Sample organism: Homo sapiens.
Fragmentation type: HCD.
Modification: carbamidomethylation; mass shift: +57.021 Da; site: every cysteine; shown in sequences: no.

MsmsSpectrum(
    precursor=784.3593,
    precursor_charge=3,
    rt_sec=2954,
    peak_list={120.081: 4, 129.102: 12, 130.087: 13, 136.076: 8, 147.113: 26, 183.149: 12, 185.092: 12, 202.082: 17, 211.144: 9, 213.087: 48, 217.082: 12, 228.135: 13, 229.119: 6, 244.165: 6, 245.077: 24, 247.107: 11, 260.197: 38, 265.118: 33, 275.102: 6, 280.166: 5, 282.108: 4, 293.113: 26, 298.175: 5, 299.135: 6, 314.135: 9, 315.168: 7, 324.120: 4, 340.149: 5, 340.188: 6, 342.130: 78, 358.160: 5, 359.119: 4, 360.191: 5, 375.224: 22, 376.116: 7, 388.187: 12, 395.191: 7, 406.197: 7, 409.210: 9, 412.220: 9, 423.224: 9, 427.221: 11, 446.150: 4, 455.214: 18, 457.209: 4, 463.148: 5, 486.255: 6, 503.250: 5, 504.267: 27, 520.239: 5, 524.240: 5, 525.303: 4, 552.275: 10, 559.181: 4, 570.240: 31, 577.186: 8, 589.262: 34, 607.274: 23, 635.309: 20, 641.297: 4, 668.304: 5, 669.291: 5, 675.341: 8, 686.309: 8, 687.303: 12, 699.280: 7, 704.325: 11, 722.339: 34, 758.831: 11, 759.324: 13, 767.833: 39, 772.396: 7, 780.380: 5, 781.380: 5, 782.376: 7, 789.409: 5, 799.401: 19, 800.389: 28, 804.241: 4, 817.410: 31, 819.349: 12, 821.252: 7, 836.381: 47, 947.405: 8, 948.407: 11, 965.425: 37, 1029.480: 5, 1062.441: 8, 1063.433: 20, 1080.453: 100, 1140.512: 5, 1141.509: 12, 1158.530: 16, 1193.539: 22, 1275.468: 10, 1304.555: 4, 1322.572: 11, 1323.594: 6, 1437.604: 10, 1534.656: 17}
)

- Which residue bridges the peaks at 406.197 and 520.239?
  The distance between the peaks is 114.042, which fits the residue mass of asparagine (N), 114.043.

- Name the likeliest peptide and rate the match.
  EYLNSPLPDEIDENSMEDIK
Certainty: 0.99
Also possible: n/a

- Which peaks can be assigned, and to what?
  1080.453 = y9; 342.130 = internal PDE; 213.087 = internal PD; 836.381 = y7; 767.833 = y13^2; 260.197 = y2; 965.425 = y8; 722.339 = y6; 589.262 = b5-H2O; 265.118 = a2; 570.240 = internal PDEID; 817.410 = b7; 800.389 = b7-NH3; 504.267 = y4; 147.113 = y1; 293.113 = b2; 245.077 = internal DE; 607.274 = b5; 375.224 = y3; 1193.539 = y10; 1063.433 = y9-NH3; 635.309 = y5; 799.401 = b7-H2O; 455.214 = internal LPDE; 202.082 = internal NS; 1534.656 = y13; 1158.530 = b10; 130.087 = y1-NH3; 759.324 = y13-NH3^2; 228.135 = internal LN; 687.303 = b6-NH3; 819.349 = y7-NH3; 185.092 = internal SP; 388.187 = b3-H2O; 129.102 = y1-H2O; 1141.509 = b10-NH3; 183.149 = internal PL-CO; 217.082 = internal DE-CO; 758.831 = y13-H2O^2; 704.325 = b6; 1322.572 = y11; 1437.604 = y12; 412.220 = internal LNSP; 211.144 = internal PL; 423.224 = internal PLPD; 136.076 = imm Y; 947.405 = y8-H2O; 1062.441 = y9-H2O; 686.309 = b6-H2O; 699.280 = internal PDEIDE; 406.197 = b3; 315.168 = internal LNS; 376.116 = internal MED; 229.119 = internal ID; 486.255 = y4-H2O; 299.135 = internal NSP; 275.102 = b2-H2O; 1140.512 = b10-H2O; 520.239 = b4; 298.175 = internal SPL; 463.148 = internal SMED; 1029.480 = b9; 358.160 = internal DEI; 280.166 = internal SPL-H2O; 340.149 = internal DEI-H2O; 789.409 = a7; 446.150 = internal DENS; 324.120 = internal PDE-H2O; 359.119 = internal DEN